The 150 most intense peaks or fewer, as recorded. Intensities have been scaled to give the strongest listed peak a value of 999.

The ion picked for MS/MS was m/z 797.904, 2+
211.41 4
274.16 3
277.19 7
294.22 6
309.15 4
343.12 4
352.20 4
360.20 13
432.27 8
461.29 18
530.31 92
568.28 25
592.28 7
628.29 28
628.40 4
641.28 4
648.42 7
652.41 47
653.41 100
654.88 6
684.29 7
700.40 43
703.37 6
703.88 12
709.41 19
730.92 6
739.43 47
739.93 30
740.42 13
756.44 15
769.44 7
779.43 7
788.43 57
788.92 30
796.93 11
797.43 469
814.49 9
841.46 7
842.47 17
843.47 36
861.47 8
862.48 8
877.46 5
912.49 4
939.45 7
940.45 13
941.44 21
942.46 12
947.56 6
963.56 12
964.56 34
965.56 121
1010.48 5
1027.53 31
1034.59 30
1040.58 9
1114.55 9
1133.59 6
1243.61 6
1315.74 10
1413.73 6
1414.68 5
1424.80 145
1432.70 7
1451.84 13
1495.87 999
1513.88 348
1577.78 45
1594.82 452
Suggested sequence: R[+6.0201]GPGLYYVDSEGNR[+6.0201] (35%)
Neutral mass: 1593.793 Da
Annotated peaks:
| m/z | ion |
|---|---|
| 352.20 | y3 |
| 568.28 | y5 |
| 912.49 | b8 |
| 1027.53 | b9 |
| 1114.55 | b10 |
| 1243.61 | b11 |
| 1414.68 | b13 |
| 1432.70 | y13 |

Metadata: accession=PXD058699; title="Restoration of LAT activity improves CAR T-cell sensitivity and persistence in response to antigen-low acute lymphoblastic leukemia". Source species: Homo sapiens. Proteins were digested with trypsin. Instrument used: Q Exactive HF-X. Peaks come from MaxQuant's processed lists, in which most multiply charged fragments are given as 1+.